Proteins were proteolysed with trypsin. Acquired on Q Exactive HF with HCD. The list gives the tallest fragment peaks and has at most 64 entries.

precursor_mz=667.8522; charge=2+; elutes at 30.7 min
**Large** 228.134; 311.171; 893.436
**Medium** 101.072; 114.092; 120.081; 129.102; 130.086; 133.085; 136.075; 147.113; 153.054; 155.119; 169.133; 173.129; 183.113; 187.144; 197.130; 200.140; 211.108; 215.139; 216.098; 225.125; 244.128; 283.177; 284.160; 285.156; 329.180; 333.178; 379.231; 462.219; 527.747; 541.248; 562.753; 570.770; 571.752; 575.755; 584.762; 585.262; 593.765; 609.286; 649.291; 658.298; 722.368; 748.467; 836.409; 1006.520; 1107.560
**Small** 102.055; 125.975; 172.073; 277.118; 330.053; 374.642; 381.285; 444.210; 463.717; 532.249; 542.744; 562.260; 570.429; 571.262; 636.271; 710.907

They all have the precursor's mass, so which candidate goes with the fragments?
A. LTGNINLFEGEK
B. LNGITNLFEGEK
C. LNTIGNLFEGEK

LNTIGNLFEGEK, labeled C. Ion types: b and y; matched: 7 for A, 9 for B and 11 for C.

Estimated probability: 0.99
Assignments:
- 102.055: immonium E
- 120.081: immonium F
- 129.102: y1-H2O
- 130.086: y1-NH3
- 147.113: y1
- 172.073: int GN
- 187.144: int TI-CO
- 197.130: int TI-H2O
- 200.140: a2
- 211.108: b2-NH3
- 215.139: int TI
- 216.098: int NT
- 228.134: b2
- 277.118: int FE
- 285.156: int IGN
- 311.171: b3-H2O
- 329.180: b3
- 333.178: y3
- 444.210: y4-H2O
- 462.219: y4
- 609.286: y5
- 722.368: y6
- 836.409: y7
- 893.436: y8
- 1006.520: y9
- 1107.560: y10